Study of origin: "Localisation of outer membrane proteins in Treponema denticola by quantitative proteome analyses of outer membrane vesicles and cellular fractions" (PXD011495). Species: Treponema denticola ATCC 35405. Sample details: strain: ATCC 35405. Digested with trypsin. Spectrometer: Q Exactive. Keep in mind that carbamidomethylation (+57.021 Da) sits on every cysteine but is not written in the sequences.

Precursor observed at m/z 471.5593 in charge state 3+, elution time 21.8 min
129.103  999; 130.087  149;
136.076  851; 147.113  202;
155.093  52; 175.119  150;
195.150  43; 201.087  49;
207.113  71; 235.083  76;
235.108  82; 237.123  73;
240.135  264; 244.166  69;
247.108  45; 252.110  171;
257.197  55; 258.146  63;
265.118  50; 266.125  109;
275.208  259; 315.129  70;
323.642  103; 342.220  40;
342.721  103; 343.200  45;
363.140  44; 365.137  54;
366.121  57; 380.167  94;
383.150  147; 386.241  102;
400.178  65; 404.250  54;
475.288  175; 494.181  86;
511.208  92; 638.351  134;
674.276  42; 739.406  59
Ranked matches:
1. MNHQYTYAEKK [confident]
Modifications: none | Chemical formula: C62H93N17O19S | Calculated mass: 1411.6554 Da | Precursor mass error: +0.4 ppm | Intensity explained: 84% | Bond coverage: 8 of 10 | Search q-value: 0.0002 | From protein: Histidine--tRNA ligase (hisS, P60920) | Protein's organism: Treponema denticola | Precursor neutral mass: 1411.656 Da
Annotation: 129.103 is y1-H2O; 130.087 is y1-NH3; 136.076 is Y immonium; 147.113 is y1; 201.087 is int AE; 207.113 is int YA-CO; 235.108 is int YA; 237.123 is int YT-CO; 240.135 is int EK-H2O; 247.108 is int YT-H2O; 252.110 is int NH; 257.197 is y2-H2O; 258.146 is int EK; 265.118 is int YT; 266.125 is int HQ; 275.208 is y2; 365.137 is b3-H2O; 366.121 is b3-NH3; 380.167 is int NHQ; 383.150 is b3; 386.241 is y3-H2O; 404.250 is y3; 475.288 is y4; 494.181 is b4-NH3; 511.208 is b4; 638.351 is y5; 674.276 is b5; 739.406 is y6